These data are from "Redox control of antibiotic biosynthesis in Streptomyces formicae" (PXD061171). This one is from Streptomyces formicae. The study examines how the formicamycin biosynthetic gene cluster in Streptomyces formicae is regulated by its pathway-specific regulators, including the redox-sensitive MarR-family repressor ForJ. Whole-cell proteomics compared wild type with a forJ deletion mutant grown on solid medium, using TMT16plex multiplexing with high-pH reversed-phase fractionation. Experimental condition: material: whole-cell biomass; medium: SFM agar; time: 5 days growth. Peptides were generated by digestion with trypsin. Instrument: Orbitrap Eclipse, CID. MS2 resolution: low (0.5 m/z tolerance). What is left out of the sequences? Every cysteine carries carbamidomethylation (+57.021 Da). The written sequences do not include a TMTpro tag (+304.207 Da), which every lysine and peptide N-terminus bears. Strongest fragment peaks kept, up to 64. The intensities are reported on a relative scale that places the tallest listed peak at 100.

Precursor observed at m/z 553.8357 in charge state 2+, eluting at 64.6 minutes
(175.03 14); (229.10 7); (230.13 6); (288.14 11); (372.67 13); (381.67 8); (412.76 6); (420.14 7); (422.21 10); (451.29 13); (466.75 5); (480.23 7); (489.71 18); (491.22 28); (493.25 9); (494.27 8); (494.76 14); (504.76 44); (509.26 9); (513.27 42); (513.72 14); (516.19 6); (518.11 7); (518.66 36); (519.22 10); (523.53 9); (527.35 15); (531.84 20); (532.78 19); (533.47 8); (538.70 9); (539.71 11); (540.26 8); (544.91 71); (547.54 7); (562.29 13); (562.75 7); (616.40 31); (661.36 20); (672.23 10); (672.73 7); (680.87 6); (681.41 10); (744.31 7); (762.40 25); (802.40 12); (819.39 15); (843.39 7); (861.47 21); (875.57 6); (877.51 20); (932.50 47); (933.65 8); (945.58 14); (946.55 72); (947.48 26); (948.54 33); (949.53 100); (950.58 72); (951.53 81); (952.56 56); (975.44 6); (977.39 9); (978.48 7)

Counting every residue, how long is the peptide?
A total of 7 residues.

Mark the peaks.
m/z 175.03: y1
m/z 616.40: y6
m/z 491.22: b1
m/z 562.29: b2
m/z 661.36: b3
m/z 762.40: b4
m/z 861.47: b5
m/z 932.50: b6
m/z 229.10: y2-NH3
m/z 744.31: b4-H2O
m/z 843.39: b5-H2O
m/z 544.91: precursor-H2O++
m/z 933.65: b6 M+1

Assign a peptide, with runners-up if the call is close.
WAVTVAR
Match confidence: 99%

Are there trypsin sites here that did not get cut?
None were missed.

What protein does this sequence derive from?
DUF3027 domain-containing protein (KY5_3623c, A0A291QAC3), residues 71 to 77 (shared; other genes: 1).

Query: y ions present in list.
y1 and y6.